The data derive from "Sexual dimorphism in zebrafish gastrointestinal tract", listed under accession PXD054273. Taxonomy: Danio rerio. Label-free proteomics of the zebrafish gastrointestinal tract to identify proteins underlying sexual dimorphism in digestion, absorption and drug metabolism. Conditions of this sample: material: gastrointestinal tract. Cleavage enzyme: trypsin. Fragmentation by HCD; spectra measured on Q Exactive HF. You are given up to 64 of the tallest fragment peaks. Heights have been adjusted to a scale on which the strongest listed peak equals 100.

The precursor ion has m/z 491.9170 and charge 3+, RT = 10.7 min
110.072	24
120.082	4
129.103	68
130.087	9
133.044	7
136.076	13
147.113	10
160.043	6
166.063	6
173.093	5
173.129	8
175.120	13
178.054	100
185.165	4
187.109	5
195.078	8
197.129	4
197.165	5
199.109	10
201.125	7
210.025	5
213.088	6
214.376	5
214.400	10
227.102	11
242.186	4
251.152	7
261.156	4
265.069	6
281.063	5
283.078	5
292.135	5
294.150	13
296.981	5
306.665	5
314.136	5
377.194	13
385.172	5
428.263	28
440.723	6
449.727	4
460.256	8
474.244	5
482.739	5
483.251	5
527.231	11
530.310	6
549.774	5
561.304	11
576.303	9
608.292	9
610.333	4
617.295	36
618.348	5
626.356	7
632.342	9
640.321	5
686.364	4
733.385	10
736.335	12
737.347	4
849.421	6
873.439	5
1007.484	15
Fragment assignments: {"147.113": "y1", "261.156": "y2", "460.256": "y4", "561.304": "y5", "632.342": "y6", "733.385": "y7", "251.152": "b2", "527.231": "b4", "640.321": "b5", "129.103": "y1-H2O", "130.087": "y1-NH3", "110.072": "Imm-H"}
Best candidate: IHEM[+15.9949]ITTATAQNK
Confidence: almost certain
Modifications: oxidation on M4 | Theoretical neutral mass: 1472.7293 Da | Mass error: -0.1 ppm | Intensity explained: 26% | Cleavages seen: 9 of 12 | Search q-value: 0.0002 | Protein match: glucuronosyltransferase (ugt2a1, A0A8M1NX95) | Position in protein: 116-128 | Precursor neutral mass: 1472.729 Da